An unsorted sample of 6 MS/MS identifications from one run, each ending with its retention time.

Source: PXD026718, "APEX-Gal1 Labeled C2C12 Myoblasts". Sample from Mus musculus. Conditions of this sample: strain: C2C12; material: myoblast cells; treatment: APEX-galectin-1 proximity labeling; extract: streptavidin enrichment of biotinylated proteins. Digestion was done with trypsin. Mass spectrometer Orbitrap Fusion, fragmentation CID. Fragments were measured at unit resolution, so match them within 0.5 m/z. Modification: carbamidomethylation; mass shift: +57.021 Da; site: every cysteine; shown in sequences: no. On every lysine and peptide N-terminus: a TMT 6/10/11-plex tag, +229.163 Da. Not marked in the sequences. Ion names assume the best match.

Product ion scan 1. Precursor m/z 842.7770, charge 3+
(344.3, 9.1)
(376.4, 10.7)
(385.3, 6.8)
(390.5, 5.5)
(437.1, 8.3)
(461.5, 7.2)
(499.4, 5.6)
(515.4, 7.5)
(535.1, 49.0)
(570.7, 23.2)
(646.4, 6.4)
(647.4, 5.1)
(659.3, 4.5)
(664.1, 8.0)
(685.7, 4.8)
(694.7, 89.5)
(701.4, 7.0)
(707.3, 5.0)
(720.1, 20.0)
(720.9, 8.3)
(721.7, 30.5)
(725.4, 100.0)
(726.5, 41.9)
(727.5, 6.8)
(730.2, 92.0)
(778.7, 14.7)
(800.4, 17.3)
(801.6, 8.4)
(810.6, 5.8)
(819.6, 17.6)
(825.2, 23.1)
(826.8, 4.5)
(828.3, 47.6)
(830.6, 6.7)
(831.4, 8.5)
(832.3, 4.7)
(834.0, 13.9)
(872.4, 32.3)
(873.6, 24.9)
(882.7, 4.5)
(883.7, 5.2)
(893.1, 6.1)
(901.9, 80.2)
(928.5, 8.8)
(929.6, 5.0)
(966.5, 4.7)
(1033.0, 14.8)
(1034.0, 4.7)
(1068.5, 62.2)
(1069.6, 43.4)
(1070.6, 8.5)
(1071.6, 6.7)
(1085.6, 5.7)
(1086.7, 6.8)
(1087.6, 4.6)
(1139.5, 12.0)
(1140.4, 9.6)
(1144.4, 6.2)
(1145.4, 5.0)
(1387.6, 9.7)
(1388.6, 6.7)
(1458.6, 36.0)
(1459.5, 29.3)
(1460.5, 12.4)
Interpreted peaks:
  385.3 y3
  437.1 y7^2
  499.4 y4
  515.4 b3
  535.1 y9^2
  570.7 y10^2
  694.7 b10^2
  701.4 b4
  707.3 y6-H2O
  720.9 b11-H2O^2
  725.4 y6
  726.5 y6+i
  730.2 b11^2
  778.7 b12^2
  800.4 b5
  801.6 b5+i
  828.3 b13^2
  872.4 y7
  901.9 b14^2
  928.5 b6
  929.6 b6+i
  1068.5 y9
  1069.6 y9+i
  1139.5 y10
  1140.4 y10+i
  1144.4 b8
  1145.4 b8+i
  1387.6 b10
  1388.6 b10+i
  1458.6 b11
  1459.5 b11+i
Peptide matches:
1. VSVWVQDTNEAPVFPENPLR | 0.99
RT (min): 159.8

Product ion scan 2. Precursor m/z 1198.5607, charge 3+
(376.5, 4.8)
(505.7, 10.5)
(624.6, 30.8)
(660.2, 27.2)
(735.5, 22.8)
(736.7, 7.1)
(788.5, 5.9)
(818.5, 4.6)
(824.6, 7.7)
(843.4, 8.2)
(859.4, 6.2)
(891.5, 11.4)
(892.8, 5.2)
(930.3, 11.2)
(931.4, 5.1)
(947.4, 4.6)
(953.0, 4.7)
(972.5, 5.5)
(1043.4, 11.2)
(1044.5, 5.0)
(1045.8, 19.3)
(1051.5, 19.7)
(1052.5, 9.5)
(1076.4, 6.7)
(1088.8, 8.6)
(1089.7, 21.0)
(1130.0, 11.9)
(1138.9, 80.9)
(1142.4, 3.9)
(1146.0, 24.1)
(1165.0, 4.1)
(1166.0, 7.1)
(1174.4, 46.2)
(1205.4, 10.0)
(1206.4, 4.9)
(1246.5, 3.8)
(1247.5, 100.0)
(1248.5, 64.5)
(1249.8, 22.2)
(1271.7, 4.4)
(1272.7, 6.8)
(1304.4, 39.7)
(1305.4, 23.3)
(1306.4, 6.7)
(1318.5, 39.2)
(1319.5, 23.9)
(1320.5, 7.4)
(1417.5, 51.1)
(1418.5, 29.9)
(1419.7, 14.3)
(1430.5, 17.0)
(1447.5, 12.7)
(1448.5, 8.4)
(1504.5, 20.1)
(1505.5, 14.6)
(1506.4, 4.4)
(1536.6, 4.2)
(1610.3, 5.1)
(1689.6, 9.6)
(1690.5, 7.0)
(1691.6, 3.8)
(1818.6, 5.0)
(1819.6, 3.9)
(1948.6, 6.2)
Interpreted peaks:
  624.6 y9^2
  660.2 y10^2
  735.5 y4
  788.5 y12^2
  818.5 b6
  891.5 y6
  947.4 b7
  953.0 y15^2
  1045.8 y17^2
  1051.5 y7
  1052.5 y7+i
  1076.4 b8
  1088.8 y18^2
  1130.0 b19-H2O^2 or b19-NH3^2
  1138.9 b19^2
  1146.0 y19^2
  1165.0 b20-H2O^2
  1174.4 b20^2
  1205.4 b9
  1206.4 b9+i
  1247.5 y9
  1248.5 y9+i
  1304.4 b10
  1305.4 b10+i
  1318.5 y10
  1319.5 y10+i
  1417.5 b11
  1418.5 b11+i
  1430.5 y11-NH3 or b25^2
  1447.5 y11
  1448.5 y11+i
  1504.5 b12
  1505.5 b12+i
  1689.6 b14
  1690.5 b14+i
  1818.6 b15
  1819.6 b15+i
Peptide matches:
1. GGSEEEEEEVLSGQEEAQEAPVCGVTEEK | 0.99
RT (min): 124.2

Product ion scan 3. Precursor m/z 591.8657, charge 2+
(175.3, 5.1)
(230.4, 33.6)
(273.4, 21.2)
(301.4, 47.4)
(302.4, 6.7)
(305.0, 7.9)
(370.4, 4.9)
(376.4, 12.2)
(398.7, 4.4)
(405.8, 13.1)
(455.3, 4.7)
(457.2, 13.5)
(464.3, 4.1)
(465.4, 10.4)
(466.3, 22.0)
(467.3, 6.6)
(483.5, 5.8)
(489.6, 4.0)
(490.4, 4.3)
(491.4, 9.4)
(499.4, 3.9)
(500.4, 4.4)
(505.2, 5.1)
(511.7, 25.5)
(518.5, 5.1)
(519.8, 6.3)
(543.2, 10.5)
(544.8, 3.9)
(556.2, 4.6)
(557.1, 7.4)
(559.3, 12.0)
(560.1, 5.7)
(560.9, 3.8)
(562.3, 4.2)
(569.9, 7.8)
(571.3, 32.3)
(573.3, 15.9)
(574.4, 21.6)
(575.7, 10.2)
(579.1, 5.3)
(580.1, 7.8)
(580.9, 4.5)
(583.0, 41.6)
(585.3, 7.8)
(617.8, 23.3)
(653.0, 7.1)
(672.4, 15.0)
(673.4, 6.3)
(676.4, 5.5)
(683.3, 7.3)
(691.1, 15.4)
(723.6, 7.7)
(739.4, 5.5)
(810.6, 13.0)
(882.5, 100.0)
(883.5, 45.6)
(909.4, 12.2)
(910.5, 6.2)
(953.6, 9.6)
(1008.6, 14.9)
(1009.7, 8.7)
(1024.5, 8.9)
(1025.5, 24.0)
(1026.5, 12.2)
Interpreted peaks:
  175.3 y1
  273.4 a1
  301.4 b1
  483.5 a3
  583.0 prec-H2O^2
  672.4 y6
  673.4 y6+i
  739.4 b5
  810.6 b6
  882.5 y8
  883.5 y8+i
  909.4 b7
  910.5 b7+i
  1008.6 b8
  1009.7 b8+i
Peptide matches:
1. APIPMAVVR | 0.99
RT (min): 113.2

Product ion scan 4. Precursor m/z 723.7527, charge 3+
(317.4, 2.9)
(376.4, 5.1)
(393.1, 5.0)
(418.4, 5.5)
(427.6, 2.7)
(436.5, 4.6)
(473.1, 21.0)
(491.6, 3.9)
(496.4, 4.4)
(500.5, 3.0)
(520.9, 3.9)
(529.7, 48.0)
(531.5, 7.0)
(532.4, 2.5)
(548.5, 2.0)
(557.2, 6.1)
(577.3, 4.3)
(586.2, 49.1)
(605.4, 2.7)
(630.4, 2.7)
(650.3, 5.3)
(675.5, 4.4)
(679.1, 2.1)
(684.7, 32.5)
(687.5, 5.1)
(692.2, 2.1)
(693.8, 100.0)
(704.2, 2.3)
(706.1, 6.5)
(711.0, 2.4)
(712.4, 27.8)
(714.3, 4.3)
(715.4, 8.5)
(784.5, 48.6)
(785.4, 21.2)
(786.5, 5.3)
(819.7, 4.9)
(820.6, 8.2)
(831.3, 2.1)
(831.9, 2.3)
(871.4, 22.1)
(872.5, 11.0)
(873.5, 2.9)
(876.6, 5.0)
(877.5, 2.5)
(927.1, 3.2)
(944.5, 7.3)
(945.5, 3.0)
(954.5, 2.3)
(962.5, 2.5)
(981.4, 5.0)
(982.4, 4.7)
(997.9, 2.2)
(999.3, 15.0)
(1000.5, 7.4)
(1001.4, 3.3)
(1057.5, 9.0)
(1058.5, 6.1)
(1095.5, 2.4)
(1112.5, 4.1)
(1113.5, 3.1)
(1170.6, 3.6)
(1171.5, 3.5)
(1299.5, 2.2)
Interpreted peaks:
  418.4 y4
  473.1 b7^2
  500.5 y10^2
  529.7 b8^2
  531.5 y5
  532.4 y5+i
  586.2 b9^2
  684.7 b11-H2O^2
  687.5 y7
  693.8 b11^2
  784.5 y8
  785.4 y8+i
  831.3 b6
  871.4 y9
  872.5 y9+i
  876.6 b15^2
  927.1 b16^2
  944.5 b7
  945.5 b7+i
  999.3 y10
  1000.5 y10+i
  1057.5 b8
  1058.5 b8+i
  1112.5 y11
  1113.5 y11+i
  1170.6 b9
Peptide matches:
1. ELTGSNLLLQSPGVLTAAR | 0.99
RT (min): 150.5

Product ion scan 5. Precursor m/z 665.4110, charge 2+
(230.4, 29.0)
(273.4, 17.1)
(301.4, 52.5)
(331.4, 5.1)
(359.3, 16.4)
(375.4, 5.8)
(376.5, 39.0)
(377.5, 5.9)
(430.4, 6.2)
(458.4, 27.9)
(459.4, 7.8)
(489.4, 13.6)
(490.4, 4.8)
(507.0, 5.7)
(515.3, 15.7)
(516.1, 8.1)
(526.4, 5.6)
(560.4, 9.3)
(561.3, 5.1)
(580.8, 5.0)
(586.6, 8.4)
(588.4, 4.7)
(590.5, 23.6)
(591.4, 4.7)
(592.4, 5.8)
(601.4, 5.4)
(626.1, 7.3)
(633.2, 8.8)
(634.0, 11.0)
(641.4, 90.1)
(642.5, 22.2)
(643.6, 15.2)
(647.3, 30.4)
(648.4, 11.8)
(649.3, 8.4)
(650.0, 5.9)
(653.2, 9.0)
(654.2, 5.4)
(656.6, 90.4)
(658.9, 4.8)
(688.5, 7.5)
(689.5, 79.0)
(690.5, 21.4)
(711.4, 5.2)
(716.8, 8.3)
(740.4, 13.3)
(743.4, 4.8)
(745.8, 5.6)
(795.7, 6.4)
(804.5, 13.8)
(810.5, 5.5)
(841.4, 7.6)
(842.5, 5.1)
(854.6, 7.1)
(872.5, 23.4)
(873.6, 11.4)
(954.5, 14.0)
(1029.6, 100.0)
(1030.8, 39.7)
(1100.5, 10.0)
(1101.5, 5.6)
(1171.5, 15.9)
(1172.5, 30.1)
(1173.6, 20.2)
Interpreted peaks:
  273.4 a1
  301.4 b1
  359.3 y1-NH3
  376.5 y1
  377.5 y1+i
  489.4 y2
  490.4 y2+i
  515.3 y7^2
  526.4 b3
  590.5 y3
  591.4 y3+i
  641.4 b4
  642.5 b4+i
  656.6 prec-H2O^2
  689.5 y4
  690.5 y4+i
  740.4 b5
  804.5 y5
  841.4 b6
  842.5 b6+i
  954.5 b7
  1029.6 y7
  1030.8 y7+i
Peptide matches:
1. APQDVTLK | 0.99
RT (min): 92.7

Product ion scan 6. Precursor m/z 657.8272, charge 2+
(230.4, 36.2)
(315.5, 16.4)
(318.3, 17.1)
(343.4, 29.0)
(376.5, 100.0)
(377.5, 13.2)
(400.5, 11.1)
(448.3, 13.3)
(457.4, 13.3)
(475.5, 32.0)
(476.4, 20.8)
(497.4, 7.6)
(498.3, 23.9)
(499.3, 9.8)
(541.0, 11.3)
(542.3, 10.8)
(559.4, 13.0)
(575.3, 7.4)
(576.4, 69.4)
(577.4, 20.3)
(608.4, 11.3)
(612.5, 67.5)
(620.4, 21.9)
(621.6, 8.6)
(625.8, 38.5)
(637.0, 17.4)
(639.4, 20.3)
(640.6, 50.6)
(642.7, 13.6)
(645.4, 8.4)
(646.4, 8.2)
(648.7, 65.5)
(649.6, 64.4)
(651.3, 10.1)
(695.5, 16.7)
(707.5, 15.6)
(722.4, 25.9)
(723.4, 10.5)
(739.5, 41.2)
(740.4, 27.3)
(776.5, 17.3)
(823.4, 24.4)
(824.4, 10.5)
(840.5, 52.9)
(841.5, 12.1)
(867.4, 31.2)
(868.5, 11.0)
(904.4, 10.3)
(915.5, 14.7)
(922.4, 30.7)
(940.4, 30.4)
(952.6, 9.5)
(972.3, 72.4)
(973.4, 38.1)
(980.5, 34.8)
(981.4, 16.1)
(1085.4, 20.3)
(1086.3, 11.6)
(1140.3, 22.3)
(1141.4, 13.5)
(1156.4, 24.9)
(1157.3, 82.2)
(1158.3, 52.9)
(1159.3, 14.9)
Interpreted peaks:
  343.4 b1
  448.3 y3
  457.4 b3
  608.4 y4
  620.4 b4
  648.7 prec-H2O^2
  695.5 y5
  707.5 b5
  867.4 b6
  868.5 b6+i
  915.5 y7
  972.3 y8
  973.4 y8+i
  980.5 b7
  981.4 b7+i
  1140.3 b8
  1141.4 b8+i
Peptide matches:
1. LGGYSCICR | 0.99
RT (min): 89.8